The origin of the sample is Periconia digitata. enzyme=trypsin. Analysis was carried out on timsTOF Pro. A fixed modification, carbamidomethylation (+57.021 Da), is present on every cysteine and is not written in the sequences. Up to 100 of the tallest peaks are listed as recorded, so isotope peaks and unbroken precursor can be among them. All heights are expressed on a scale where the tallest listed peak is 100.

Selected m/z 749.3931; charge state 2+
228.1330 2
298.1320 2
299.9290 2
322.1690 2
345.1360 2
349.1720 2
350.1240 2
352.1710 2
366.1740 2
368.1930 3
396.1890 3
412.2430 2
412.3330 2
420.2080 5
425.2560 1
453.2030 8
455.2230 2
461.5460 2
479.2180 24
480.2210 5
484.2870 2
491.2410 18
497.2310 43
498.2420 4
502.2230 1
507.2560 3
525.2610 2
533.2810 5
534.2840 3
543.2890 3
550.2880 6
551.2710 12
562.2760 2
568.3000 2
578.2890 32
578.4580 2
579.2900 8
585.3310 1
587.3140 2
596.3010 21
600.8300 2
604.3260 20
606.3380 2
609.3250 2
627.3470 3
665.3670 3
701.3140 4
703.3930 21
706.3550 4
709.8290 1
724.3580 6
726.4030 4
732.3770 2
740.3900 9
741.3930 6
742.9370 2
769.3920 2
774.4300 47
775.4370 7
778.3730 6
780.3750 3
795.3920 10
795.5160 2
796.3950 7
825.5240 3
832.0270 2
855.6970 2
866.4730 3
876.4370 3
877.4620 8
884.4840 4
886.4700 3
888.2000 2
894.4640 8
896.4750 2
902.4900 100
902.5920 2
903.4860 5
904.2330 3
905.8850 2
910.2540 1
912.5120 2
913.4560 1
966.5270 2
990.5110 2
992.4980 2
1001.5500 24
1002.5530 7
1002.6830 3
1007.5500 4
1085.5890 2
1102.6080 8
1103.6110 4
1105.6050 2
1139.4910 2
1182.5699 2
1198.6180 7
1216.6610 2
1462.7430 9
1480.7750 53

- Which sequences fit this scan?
  (pyro)-QGLNTVQAVIAASDK
Reliability: 99%
Alternatives: none close

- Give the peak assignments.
  y3	349.17
y4	420.21
y5	491.24
y6	604.33
y7	703.39
y8	774.43
y9	902.49
y10	1001.55
y11	1102.61
y12	1216.66
y13^2	665.37
b4	396.19
b5	497.23
b6	596.30
b7	724.36
b8	795.39
b9	894.46
b10	1007.55
y9-18	884.48
y11-17	1085.59
y11-17^2	543.29
y12-18	1198.62
b5-18	479.22
b6-18	578.29
b7-18	706.36
b8-17	778.37
b9-18	876.44
b10-17	990.51
a4	368.19
a9	866.47
precursor-18^2	740.39
internal LN	228.13
internal AASD	345.14
b5-18 M+1	480.22
b6-18 M+1	579.29
y8 M+1	775.44
b8 M+1	796.40
y9 M+1	903.49
y10 M+1	1002.55
y11 M+1	1103.61